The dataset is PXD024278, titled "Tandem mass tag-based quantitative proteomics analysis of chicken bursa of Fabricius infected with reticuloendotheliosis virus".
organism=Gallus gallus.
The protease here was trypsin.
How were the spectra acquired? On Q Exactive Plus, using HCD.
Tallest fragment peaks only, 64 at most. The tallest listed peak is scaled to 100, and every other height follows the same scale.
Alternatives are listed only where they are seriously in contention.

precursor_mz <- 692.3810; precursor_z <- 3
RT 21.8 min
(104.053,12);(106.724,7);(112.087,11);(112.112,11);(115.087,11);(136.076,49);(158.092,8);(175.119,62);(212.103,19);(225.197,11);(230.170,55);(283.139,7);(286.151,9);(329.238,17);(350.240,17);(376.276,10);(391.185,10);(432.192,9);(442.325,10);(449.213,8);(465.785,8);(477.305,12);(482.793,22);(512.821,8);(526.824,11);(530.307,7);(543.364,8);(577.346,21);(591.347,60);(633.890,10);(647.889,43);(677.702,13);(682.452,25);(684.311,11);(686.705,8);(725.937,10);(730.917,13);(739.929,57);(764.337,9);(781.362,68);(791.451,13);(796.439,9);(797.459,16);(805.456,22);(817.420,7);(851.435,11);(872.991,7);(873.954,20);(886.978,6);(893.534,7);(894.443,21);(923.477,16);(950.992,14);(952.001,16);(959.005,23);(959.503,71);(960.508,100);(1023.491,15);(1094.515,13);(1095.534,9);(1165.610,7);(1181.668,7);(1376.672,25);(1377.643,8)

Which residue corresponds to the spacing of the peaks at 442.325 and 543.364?
The interval measures 101.039 and matches threonine (T), residue mass 101.048.

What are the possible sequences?
(+229.16)-VLTRPNAAELPSMYQR
Probability correct: 99%
Also possible: none found

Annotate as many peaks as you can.
175.119 -> y1 | 684.311 -> y5 | 781.362 -> y6 | 391.185 -> y6(2+) | 894.443 -> y7 | 1023.491 -> y8 | 1094.515 -> y9 | 1376.672 -> y12 | 817.420 -> y14(2+) | 873.954 -> y15(2+) | 329.238 -> b1 | 442.325 -> b2 | 543.364 -> b3 | 350.240 -> b4(2+) | 526.824 -> b8(2+) | 1181.668 -> b9 | 591.347 -> b9(2+) | 647.889 -> b10(2+) | 739.929 -> b12(2+) | 805.456 -> b13(2+) | 886.978 -> b14(2+) | 158.092 -> y1-NH3 | 286.151 -> y2-NH3 | 449.213 -> y3-NH3 | 764.337 -> y6-NH3 | 682.452 -> b4-NH3 | 893.534 -> b6-NH3 | 482.793 -> b7-NH3(2+) | 730.917 -> b12-H2O(2+) | 796.439 -> b13-H2O(2+) | 686.705 -> prec-NH3(3+) | 212.103 -> internal-PN | 283.139 -> internal-PNA | 104.053 -> Imm-M | 112.087 -> Imm-R-NH3 | 136.076 -> Imm-Y | 230.170 -> whole tag

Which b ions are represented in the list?
b1, b2, b3, b4, b8, b9, b10, b12, b13 and b14.

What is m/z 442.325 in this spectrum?
m/z 442.325 corresponds to b2, i.e. the first 2 residues (VL), charge 1+.

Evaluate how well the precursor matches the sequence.
Compared with the calculated m/z (692.3805), the error amounts to +0.7 ppm.